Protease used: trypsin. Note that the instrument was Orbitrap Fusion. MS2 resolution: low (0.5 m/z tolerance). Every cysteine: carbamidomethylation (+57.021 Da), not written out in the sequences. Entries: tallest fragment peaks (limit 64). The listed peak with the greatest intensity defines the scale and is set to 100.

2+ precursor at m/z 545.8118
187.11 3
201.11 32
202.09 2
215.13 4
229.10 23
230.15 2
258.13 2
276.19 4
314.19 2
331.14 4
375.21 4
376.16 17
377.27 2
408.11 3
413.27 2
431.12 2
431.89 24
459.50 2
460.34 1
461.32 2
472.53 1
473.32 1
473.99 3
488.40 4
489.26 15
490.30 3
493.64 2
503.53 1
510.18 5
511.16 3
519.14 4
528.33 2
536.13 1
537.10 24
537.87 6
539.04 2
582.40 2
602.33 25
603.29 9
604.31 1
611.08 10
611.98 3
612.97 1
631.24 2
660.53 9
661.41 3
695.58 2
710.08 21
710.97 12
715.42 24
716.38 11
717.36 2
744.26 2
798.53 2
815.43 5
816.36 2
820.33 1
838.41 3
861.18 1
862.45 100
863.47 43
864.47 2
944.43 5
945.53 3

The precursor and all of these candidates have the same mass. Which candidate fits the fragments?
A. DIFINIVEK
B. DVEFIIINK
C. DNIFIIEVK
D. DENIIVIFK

Option A, DIFINIVEK. Ion types: b and y; matched: 12 for A, 5 for B, 9 for C and 3 for D.

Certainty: 0.99
Annotated peaks: y2 (276.19), y3 (375.21), y5 (602.33), y6 (715.42), y7 (862.45), y7++ (431.89), b2 (229.10), b3 (376.16), b4 (489.26), b7 (815.43), b8 (944.43), a2 (201.11), a4 (461.32), parent-H2O++ (537.10), b3 13C (377.27), b4 13C (490.30), b7 13C (816.36), y7 13C (863.47), b8 13C (945.53)